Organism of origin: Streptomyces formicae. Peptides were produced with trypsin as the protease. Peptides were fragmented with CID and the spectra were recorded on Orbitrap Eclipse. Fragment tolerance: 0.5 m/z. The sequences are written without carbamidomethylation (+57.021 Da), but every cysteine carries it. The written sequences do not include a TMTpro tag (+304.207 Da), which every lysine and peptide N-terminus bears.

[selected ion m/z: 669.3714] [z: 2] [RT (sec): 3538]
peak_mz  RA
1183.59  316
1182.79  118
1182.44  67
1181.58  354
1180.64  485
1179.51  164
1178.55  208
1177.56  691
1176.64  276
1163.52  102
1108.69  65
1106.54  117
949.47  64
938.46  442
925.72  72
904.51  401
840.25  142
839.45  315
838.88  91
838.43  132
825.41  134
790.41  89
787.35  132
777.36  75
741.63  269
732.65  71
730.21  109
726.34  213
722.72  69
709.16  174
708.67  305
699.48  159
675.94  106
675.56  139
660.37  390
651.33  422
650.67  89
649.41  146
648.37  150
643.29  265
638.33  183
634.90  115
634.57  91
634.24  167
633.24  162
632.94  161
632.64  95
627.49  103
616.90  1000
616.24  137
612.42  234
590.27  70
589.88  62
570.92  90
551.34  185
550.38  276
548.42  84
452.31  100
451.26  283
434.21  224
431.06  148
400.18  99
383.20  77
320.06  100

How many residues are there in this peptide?
The peptide is 9 residues long.

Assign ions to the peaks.
938.46 (b5), 904.51 (y8), 660.37 (precursor-18^2+), 612.42 (y6), 434.21 (b1), 726.34 (b3), 825.41 (b4), 1106.54 (b7), 1163.52 (b8), 400.18 (y4), 383.20 (y4-17)

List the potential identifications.
- EYEVLPAGR, secure

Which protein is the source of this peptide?
Transcriptional regulator, PadR family (KY5_0822c, A0A291Q261), residues 68 to 76.

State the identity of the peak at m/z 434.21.
m/z 434.21 is labelled b1, which refers to the first residue (E), charge 1+.